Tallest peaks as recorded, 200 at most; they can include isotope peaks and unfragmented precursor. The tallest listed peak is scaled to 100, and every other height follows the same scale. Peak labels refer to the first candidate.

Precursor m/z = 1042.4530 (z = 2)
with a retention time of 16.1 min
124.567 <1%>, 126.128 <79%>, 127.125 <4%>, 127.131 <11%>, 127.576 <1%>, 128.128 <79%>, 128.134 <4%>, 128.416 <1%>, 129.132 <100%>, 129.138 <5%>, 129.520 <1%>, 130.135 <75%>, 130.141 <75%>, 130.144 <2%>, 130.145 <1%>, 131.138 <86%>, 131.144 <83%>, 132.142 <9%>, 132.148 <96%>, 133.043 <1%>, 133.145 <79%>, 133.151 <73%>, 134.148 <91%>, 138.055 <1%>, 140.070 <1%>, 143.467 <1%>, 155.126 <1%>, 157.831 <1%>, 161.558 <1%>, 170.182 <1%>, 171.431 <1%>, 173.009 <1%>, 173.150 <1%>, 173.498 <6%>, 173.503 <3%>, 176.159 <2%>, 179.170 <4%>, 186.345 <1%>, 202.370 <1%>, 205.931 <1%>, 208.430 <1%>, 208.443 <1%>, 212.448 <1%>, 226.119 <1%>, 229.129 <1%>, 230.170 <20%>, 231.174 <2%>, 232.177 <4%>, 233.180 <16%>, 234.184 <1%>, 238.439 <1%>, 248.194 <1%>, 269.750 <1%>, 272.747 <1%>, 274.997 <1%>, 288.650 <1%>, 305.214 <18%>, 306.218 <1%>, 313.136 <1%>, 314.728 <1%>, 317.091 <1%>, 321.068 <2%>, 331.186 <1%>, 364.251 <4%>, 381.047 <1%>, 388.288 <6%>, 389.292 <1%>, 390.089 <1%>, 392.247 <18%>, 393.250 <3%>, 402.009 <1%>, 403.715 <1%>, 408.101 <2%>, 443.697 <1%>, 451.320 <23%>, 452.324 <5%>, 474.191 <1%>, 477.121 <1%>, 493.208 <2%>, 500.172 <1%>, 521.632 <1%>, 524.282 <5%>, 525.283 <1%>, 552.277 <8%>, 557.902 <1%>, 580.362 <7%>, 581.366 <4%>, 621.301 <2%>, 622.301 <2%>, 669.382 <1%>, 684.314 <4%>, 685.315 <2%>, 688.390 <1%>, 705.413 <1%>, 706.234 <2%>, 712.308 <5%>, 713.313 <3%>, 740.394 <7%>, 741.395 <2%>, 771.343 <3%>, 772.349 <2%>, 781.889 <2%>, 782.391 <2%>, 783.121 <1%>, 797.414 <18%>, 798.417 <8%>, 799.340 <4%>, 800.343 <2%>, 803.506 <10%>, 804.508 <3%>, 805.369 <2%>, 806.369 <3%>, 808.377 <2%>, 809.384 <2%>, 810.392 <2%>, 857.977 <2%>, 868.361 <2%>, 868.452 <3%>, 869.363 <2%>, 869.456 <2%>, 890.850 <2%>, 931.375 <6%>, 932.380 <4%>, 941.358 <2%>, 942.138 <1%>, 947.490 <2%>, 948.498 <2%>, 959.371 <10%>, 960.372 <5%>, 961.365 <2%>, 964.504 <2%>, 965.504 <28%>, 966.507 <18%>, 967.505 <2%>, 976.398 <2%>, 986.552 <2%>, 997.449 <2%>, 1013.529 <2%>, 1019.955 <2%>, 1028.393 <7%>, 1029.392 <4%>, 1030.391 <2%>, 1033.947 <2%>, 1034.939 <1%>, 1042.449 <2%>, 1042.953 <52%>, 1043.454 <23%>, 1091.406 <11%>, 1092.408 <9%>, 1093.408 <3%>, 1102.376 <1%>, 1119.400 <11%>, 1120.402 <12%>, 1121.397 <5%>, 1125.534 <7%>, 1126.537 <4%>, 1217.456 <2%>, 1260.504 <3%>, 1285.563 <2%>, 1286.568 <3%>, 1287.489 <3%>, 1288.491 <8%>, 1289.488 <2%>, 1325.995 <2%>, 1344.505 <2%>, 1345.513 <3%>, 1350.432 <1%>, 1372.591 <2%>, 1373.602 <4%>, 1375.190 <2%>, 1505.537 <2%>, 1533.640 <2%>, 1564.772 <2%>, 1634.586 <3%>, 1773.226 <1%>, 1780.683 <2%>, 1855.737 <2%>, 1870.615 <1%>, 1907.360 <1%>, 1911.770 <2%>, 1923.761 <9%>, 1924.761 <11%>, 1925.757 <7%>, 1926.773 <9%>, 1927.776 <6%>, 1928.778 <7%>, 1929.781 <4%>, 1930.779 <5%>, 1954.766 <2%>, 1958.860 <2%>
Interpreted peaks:
- 451.320: y1
- 580.362: y2
- 740.394: y3
- 797.414: y4
- 868.452: y5
- 965.504: y6
- 1125.534: y7
- 1285.563: y8
- 1372.591: y9
- 392.247: b1
- 552.277: b2
- 712.308: b3
- 799.340: b4
- 959.371: b5
- 1119.400: b6
- 1287.489: b8
- 1344.505: b9
- 947.490: y6-18
- 941.358: b5-18
- 364.251: a1
- 524.282: a2
- 684.314: a3
- 771.343: a4
- 931.375: a5
- 1091.406: a6
- 1033.947: precursor-17(2+)
- 1042.449: precursor(2+)
- 226.119: int. PAG
- 321.068: int. C(+57.02)C(+57.02)
- 390.089: int. C(+57.02)C(+57.02)S-18
- 408.101: int. C(+57.02)C(+57.02)S
- 133.043: immonium C(cam)
- 305.214: whole tag
- 126.128: reporter ion
- 127.125: reporter ion
- 127.131: reporter ion
- 128.128: reporter ion
- 128.134: reporter ion
- 129.132: reporter ion
- 129.138: reporter ion
- 130.135: reporter ion
- 130.141: reporter ion
- 130.144: reporter ion
- 130.145: reporter ion
- 131.138: reporter ion
- 131.144: reporter ion
- 132.142: reporter ion
- 132.148: reporter ion
- 133.145: reporter ion
- 133.151: reporter ion
- 134.148: reporter ion
- 306.218: whole tag isotope
- 393.250: b1 isotope
- 452.324: y1 isotope
- 525.283: a2 isotope
- 581.366: y2 isotope
- 685.315: a3 isotope
- 713.313: b3 isotope
- 741.395: y3 isotope
- 772.349: a4 isotope
- 798.417: y4 isotope
- 800.343: b4 isotope
- 869.456: y5 isotope
- 932.380: a5 isotope
- 948.498: y6-18 isotope
- 960.372: b5 isotope
- 966.507: y6 isotope
- 967.505: y6 2nd isotope
- 1092.408: a6 isotope
- 1093.408: a6 2nd isotope
- 1120.402: b6 isotope
- 1121.397: b6 2nd isotope
- 1126.537: y7 isotope
- 1286.568: y8 isotope
- 1345.513: b9 isotope
Call: (+304.21)-SC(+57.02)C(+57.02)SC(+57.02)C(+57.02)PAGC(+57.02)EK(+304.21), probability 99%
Formula: C68[13C]14H136N20[15N]4O28S5
Explained intensity: 78%
Source protein: Metallothionein-3 (Mt3, P37361)
Residues: 33-44
Organism: Rattus norvegicus
Neutral mass: 2082.891 Da
Residues the ladder does not order: none

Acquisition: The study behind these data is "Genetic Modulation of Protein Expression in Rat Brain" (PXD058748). This one is from Rattus norvegicus. Sample details: material: whole brain. Enzyme: trypsin. Instrument: Orbitrap Fusion, HCD.